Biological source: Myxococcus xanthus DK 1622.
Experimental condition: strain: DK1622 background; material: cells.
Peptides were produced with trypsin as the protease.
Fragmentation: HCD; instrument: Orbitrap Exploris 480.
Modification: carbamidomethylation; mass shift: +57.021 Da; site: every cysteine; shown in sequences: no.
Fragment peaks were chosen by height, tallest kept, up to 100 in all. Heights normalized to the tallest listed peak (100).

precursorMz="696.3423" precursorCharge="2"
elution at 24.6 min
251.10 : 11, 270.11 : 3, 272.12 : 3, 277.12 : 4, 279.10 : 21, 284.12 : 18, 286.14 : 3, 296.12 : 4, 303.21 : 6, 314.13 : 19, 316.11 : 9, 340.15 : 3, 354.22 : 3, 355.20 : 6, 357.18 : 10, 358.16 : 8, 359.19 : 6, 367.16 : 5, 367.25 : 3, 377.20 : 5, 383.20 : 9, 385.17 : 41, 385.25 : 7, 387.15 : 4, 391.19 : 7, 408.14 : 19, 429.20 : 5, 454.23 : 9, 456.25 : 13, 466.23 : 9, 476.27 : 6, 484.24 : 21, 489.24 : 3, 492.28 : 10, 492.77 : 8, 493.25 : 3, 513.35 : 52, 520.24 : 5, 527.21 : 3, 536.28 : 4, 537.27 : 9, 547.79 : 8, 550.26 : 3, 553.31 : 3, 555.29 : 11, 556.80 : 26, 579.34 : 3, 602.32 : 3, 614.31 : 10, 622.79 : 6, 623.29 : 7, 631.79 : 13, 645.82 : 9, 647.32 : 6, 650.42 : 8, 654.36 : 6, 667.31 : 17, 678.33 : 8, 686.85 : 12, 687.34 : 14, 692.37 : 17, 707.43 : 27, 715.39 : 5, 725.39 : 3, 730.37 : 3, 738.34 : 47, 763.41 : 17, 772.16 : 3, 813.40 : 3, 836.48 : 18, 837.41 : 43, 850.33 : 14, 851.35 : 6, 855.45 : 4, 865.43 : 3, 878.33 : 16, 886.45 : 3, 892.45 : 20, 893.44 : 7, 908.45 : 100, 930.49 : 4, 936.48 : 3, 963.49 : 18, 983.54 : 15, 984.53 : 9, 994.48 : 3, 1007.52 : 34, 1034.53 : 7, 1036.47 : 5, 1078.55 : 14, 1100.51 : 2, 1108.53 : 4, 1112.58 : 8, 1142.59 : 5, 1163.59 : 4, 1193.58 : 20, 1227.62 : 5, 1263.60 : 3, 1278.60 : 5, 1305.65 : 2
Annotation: 284.12 internal-PDA; 286.14 a3; 296.12 b3-H2O; 314.13 b3; 357.18 a4; 367.16 b4-H2O; 385.17 b4; 391.19 y3; 454.23 internal-PDAVA; 456.25 a5; 466.23 b5-H2O; 484.24 b5; 520.24 y4; 645.82 y12^2; 667.31 y5; 687.34 precursor-H2O^2; 725.39 b8; 738.34 y6; 837.41 y7; 908.45 y8; 1007.52 y9; 1078.55 y10; 1193.58 y11
Best match: TPDAVAVAFESER (prob. 0.99)
Modified residues: none
Elemental formula: C60H94N16O22
Mass error: -2.0 ppm
Intensity explained: 42%
Backbone bonds with an ion: 10 of 12
Protein match: Non-ribosomal peptide synthetase/polyketide synthase (MXAN_3779, Q1D5W2)
Precursor neutral mass: 1390.670 Da
Stretches of unproven order: S11-R13